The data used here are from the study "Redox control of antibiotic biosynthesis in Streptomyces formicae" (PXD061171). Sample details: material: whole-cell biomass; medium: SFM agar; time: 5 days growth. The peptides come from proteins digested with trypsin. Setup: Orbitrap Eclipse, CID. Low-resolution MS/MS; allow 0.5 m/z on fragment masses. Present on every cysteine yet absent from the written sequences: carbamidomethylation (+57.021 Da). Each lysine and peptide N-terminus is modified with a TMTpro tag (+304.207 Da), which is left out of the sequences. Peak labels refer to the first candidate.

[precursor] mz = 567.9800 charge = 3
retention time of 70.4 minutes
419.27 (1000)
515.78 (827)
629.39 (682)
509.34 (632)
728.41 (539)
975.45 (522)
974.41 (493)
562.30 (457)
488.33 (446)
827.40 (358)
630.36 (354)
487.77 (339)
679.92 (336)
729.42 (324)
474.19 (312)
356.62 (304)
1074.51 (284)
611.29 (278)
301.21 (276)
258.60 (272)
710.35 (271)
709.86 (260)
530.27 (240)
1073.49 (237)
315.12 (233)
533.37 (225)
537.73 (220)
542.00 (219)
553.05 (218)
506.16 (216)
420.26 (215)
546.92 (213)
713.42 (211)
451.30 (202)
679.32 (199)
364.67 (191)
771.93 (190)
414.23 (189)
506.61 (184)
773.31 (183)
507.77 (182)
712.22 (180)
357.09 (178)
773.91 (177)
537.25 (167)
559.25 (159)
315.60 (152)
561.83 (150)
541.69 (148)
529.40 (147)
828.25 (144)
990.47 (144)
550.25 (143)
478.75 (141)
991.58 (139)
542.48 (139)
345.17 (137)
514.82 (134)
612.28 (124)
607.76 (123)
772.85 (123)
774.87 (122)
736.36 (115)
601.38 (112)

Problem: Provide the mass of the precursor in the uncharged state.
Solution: 1700.918 Da, which is the difference m/z − 1.00728 multiplied by 3.

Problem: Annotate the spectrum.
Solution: 345.17 (y3), 356.62 (y6^2), 414.23 (y7^2), 419.27 (b1), 420.26 (b1+i), 474.19 (y4), 487.77 (y8^2), 488.33 (a2), 537.25 (y9^2 or b7-H2O^2), 562.30 (parent-H2O^3), 601.38 (a3), 611.29 (y5), 612.28 (y5+i), 629.39 (b3), 630.36 (b3+i), 679.32 (b9^2), 728.41 (b4), 729.42 (b4+i), 736.36 (b10^2), 827.40 (y7), 828.25 (y7+i), 974.41 (y8), 990.47 (b6), 1073.49 (y9)

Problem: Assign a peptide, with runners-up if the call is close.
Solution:
- NPLVFDTHELGR | high

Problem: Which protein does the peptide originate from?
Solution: DUF177 domain-containing protein (KY5_5751, A0A291QGD8), residues 20 to 31 (not unique: other genes encoding it, 1).

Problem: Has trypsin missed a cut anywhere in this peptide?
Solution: None were missed.

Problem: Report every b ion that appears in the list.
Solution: b1, b3, b4, b6, b9 and b10.

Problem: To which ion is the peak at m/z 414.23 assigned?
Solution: m/z 414.23, ion y7^2, the last 7 residues (DTHELGR), charge 2+.